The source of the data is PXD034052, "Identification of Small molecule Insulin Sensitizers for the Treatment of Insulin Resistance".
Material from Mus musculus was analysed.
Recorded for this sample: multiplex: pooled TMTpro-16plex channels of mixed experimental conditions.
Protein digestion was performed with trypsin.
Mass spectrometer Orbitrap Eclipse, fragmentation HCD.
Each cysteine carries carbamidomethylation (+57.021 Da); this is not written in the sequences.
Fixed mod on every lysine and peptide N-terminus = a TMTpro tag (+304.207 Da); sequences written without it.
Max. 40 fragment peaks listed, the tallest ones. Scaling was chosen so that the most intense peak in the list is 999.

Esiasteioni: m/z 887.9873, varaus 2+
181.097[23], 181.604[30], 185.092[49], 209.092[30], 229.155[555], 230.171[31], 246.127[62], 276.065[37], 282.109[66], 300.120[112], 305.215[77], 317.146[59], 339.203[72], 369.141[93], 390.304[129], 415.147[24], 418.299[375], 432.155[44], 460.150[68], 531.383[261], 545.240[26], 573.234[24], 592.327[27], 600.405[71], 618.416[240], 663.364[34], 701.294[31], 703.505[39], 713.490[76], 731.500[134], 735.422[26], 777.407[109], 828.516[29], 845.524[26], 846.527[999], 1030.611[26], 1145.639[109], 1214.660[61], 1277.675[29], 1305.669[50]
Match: IISLDPSDCLQPL [confident]
Chemical formula: C72[13C]7H132N16[15N]2O25S | Monoisotopic mass: 1773.9507 Da | Cleavages seen: 9 of 12 | Measured neutral mass: 1773.960 Da | Cleavage: one end was not made by the enzyme | Stretches of unproven order: P6-S7, L10-Q11, P12-L13
Peak annotations: 185.092: internal-PS | 229.155: y2 | 276.065: internal-DC | 282.109: internal-DPS-18 | 300.120: internal-DPS | 305.215: tag ion | 339.203: y3-18 | 390.304: a1 | 415.147: internal-DPSD | 418.299: b1 | 460.150: internal-PSDC | 531.383: b2 | 573.234: internal-PSDCL | 600.405: b3-18 | 618.416: b3 | 701.294: internal-PSDCLQ | 703.505: a4 | 713.490: b4-18 | 731.500: b4 | 828.516: b5-18 | 846.527: b5 | 1030.611: b7 | 1145.639: b8 | 1277.675: a9 | 1305.669: b9